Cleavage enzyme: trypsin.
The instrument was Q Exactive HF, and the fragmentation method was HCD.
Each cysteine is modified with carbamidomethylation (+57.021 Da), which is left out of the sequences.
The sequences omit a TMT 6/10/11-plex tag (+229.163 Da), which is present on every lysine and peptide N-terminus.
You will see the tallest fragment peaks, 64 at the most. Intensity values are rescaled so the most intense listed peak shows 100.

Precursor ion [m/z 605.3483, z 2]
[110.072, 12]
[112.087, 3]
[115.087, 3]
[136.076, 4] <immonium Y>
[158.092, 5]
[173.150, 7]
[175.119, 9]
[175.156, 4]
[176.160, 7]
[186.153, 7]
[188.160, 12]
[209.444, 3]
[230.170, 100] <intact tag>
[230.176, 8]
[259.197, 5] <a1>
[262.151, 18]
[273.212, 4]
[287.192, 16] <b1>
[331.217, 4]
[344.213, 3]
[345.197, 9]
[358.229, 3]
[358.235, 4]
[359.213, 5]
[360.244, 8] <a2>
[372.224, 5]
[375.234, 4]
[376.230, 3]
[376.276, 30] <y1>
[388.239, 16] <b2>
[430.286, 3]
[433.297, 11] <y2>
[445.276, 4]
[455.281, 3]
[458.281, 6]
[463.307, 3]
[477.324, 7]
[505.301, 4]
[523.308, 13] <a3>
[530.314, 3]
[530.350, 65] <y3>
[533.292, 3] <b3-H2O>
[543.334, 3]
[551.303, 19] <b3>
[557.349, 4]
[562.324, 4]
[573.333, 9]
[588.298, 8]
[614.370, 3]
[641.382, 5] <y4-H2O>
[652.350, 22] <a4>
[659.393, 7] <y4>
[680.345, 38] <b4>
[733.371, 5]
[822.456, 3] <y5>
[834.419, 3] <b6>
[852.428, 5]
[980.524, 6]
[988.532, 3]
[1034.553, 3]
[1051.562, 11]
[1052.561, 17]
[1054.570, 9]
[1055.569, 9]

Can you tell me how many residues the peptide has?
7 residues in total.

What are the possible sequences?
GTYEPGK
Posterior probability: 99%
Other contenders: none found